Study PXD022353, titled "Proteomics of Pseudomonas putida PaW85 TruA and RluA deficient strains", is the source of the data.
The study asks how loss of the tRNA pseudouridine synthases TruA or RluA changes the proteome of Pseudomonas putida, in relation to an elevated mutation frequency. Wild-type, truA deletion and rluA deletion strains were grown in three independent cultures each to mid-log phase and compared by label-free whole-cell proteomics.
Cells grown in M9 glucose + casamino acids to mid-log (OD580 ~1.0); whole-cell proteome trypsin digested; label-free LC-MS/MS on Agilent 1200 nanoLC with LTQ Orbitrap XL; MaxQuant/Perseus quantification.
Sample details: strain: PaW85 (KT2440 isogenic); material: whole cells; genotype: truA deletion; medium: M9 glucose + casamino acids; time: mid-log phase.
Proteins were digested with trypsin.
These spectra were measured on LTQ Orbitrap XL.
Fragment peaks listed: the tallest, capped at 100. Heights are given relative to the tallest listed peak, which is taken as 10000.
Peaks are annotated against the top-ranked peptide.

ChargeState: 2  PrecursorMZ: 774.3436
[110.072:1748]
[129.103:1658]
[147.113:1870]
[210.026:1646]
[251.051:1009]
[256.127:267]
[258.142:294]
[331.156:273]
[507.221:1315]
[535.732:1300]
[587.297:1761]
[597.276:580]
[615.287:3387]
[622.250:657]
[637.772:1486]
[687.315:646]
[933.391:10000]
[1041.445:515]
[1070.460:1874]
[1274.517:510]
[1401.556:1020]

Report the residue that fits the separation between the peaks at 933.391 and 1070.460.
Subtraction gives 137.069, which matches the residue mass of histidine (H) (137.059).

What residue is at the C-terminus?
Lysine, written K.

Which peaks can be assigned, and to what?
{"y1 +K": 147.113, "y4 +C(+57.02)AE": 507.221, "y5 +D": 622.250, "y8 +PVD": 933.391, "y9 +H": 1070.460, "y9++": 535.732, "y11++ +GF": 637.772, "y12++ +V": 687.315, "b4": 331.156, "b6 +FH": 615.287, "b10": 1041.445, "b13 +C(+57.02)AE": 1401.556, "y1-H2O": 129.103, "y2-H2O": 258.142, "b3-H2O": 256.127, "b6-H2O": 597.276, "Imm-H": 110.072}

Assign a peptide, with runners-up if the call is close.
SSVGFHPVDDC(+57.02)AEK [very strong, 99%]

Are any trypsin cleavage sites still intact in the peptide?
The peptide contains none.

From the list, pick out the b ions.
b4, b6, b10 and b13.

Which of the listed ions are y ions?
y1, y4, y5, y8, y9, y11 and y12.